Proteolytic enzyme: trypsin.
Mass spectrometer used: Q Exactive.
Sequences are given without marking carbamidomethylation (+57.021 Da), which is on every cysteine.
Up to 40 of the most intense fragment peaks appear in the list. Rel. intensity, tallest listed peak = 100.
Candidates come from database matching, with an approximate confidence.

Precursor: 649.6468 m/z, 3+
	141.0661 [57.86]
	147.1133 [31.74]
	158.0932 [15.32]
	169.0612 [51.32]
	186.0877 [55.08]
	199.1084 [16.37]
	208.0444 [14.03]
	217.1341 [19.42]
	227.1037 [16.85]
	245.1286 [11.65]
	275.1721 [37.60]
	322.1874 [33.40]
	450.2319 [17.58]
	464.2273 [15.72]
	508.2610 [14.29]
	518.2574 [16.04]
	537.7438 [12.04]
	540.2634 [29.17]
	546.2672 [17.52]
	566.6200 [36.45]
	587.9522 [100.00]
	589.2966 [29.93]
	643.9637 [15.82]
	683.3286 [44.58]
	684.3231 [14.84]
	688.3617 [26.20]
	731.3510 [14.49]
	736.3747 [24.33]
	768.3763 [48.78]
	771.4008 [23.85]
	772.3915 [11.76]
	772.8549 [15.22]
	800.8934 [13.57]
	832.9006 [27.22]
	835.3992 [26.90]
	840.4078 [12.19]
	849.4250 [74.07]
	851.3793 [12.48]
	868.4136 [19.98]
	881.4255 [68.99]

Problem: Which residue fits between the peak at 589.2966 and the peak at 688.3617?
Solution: They sit 99.0651 apart, and that matches valine (V) (residue mass 99.0684).

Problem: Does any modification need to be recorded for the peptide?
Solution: Yes, the following: oxidation on M10.

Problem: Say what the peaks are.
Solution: y1 +K 147.1133; y3 +GA 275.1721; y5 +NE 518.2574; y6 +A 589.2966; y7 +V 688.3617; y8 +M[Oxidation] 835.3992; y10^2 +PF 540.2634; y13^2 +YRH 768.3763; y14^2 +E 832.9006; y15^2 +P 881.4255; y15^3 587.9522; b2 +AN 186.0877; b6 731.3510; b7 +H 868.4136; y8-64 771.4008; y13-64^2 736.3747; y14-64^2 800.8934; y15-64^2 849.4250; b2-17 169.0612; b7-17 851.3793; a2 158.0932; a7 840.4078; precursor-17^3 643.9637; internal-PE-28 199.1084; internal-PF-28 217.1341; internal-PE 227.1037; internal-PF 245.1286; internal-PEYR 546.2672; internal-PEYRH 683.3286

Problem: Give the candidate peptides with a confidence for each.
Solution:
#1 ANPEYRHPFM[Oxidation]VANEGAK | confident